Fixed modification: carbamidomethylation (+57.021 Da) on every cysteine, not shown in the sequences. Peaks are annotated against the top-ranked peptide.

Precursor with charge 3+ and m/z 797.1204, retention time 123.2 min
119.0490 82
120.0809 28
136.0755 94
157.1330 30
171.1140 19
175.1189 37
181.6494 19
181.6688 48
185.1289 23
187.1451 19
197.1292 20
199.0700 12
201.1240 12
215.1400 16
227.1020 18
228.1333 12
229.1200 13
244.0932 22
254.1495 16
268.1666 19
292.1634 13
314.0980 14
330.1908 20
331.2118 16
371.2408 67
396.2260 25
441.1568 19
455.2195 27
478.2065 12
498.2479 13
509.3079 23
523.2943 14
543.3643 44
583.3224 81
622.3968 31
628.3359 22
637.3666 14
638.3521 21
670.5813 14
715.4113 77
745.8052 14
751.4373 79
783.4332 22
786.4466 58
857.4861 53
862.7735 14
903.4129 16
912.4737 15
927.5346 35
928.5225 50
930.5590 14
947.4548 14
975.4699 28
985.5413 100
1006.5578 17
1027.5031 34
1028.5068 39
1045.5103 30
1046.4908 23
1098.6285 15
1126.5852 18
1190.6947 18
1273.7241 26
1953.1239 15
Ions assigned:
175.1189 y1 +R
331.2118 y3 +GV
543.3643 y5 +LV
715.4113 y7 +GD
786.4466 y8 +A
857.4861 y9 +A
928.5225 y10 +A
985.5413 y11 +G
1098.6285 y12 +L
396.2260 b5
509.3079 b6 +L
622.3968 b7 +L
751.4373 b8 +E
1006.5578 b11 +PGT
1190.6947 b13 +LA
1273.7241 b14-H2O
244.0932 int(AGD)
Suggested sequence: PGGALLLEPGTLATLGAAAGDLVGVR, 99%
Chemical formula: C106H181N29O33 | Precursor mass error: +0.7 ppm | Matched intensity: 37% | From protein: Uncharacterized protein (Rv0613c, I6Y897) | Cleavage: one end was not made by the enzyme

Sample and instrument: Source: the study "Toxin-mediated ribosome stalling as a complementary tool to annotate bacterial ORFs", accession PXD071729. This one is from Mycobacterium tuberculosis H37Rv. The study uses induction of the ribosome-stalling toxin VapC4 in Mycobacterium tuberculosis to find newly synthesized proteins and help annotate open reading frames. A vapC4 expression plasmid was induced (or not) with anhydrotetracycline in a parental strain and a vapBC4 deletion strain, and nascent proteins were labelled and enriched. Digested with trypsin. Measurements were performed with Orbitrap Eclipse as the instrument.